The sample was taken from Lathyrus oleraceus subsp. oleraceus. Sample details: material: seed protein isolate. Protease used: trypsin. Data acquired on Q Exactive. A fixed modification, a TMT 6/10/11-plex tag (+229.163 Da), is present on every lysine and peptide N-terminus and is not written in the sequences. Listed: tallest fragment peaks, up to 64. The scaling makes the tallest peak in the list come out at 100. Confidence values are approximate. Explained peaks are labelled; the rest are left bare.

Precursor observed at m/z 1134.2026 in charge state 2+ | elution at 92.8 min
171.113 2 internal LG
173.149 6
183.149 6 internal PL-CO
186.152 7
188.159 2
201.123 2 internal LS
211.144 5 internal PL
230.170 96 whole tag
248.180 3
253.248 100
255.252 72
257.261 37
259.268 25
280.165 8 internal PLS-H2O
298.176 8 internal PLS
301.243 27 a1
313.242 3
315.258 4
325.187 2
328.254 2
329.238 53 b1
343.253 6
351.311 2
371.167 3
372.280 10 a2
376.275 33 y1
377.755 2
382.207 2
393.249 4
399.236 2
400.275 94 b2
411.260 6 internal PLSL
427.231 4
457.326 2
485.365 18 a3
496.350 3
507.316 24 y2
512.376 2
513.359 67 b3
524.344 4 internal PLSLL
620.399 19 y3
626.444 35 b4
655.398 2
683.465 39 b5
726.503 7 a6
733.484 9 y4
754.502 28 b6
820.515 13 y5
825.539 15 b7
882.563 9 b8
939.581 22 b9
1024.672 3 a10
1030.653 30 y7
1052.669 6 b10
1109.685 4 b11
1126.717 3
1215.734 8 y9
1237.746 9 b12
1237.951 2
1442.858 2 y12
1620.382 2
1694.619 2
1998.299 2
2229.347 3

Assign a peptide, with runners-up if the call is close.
{"VAILGAAGGIGQPLSLLMK": "almost certain, 99%"}